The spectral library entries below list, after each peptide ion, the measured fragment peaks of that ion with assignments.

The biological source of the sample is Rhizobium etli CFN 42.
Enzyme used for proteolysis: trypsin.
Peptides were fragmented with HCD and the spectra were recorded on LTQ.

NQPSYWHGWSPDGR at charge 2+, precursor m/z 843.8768
115.051 8
126.055 7
129.111 8
132.077 47
136.076 10 Imm-Y
175.120 36 y_1+
178.261 81
178.271 17
185.093 5 int. PS
204.087 7
209.057 16
215.140 15
226.083 32 b_2-NH3+
232.141 88 y_2+
243.110 54 b_2+
243.134 13
249.161 4
277.156 7
330.146 11 int. PSY-H2O
348.156 17 int. PSY
372.178 7
427.195 8 b_4+
444.222 23 y_4+
456.211 9 y_8++
472.327 18
486.264 7
506.244 5
531.255 32 y_5+
534.238 7 int. PSYW
630.782 7 y_10++
643.303 7
671.297 12 int. PSYWH
673.840 6
680.284 6
713.818 7 y_12-H2O++
714.454 6
715.458 9
717.332 14 y_6+
722.825 80 y_12++
728.327 9
774.356 88 y_7+
776.353 7
777.847 5 y_13-H2O++
778.346 11 y_13-NH3++
791.848 7
825.484 19
826.359 11
826.489 62
835.364 10 p-NH3++
836.445 10
906.469 7
911.414 81 y_8+
913.401 12 b_7+
975.424 17
1088.507 20
1097.495 46 y_9+
1156.493 10 b_9+
1201.596 7
1213.504 16
1258.613 10
1260.553 18 y_10+
1345.649 21
1347.593 21 y_11+
1444.642 100 y_12+
Estimated confidence: secure

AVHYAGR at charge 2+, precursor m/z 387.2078
110.072 60 Imm-H
112.088 2 Imm-R-NH3
115.087 1
116.071 1
136.076 2 Imm-Y
138.067 2
143.119 28 a_2+
158.093 5 y_1-NH3+
166.062 3
171.114 3 b_2+
172.109 2
175.120 13 y_1+
178.267 3
207.114 2 int. YA-CO
209.141 2 int. VH-CO
215.115 6 y_2-NH3+
220.109 2
227.115 1 b_4-H2O++
228.114 1
230.637 1
232.142 5 y_2+
235.109 2 int. YA
237.136 5 int. VH
245.141 1
264.183 2
265.131 1
273.136 18 int. HY-CO
286.153 4 y_3-NH3+
290.163 11 b_3-H2O+
293.150 1
301.131 17 int. HY
302.155 86 y_5++
303.179 36 y_3+
307.148 2
308.173 14 b_3+
312.168 1
329.195 8
334.171 1
351.690 4 y_6++
354.158 2
356.683 1
369.690 3
372.169 1 int. HYA
429.190 1 int. HYAG
431.206 3
444.168 3
447.199 1
449.216 5 y_4-NH3+
466.243 100 y_4+
475.265 1
543.270 2
586.276 4 y_5-NH3+
603.303 42 y_5+
616.252 1
638.330 2
702.372 2 y_6+
Estimated confidence: secure

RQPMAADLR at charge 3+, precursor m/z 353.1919
112.088 2 Imm-R-NH3
115.087 3 int. AA-CO
129.091 1
129.111 5
134.575 1 b_2-NH3++
143.082 1 int. AA
156.114 2
157.109 3 y_1-H2O+
158.093 4 y_1-NH3+
159.114 2
169.104 2
174.136 1
175.120 17 y_1+
177.617 1
191.615 3 b_3++
201.124 3
217.175 2
219.136 4
232.142 1
240.147 2
257.173 8 a_2+
258.110 4 int. AAD
268.142 5 b_2-NH3+
271.178 6 y_2-NH3+
285.168 100 b_2+
288.204 69 y_2+
296.671 1
347.169 1
348.245 2
382.221 1 b_3+
386.205 2 y_3-NH3+
403.232 11 y_3+
425.264 3
460.290 2
461.330 1
468.241 1
474.270 9 y_4+
485.268 8 a_4+
513.263 11 b_4+
518.353 2
531.327 2
534.325 5
545.307 25 y_5+
556.305 6 a_5+
584.300 5 b_5+
593.330 2
676.348 2 y_6+
Estimated confidence: secure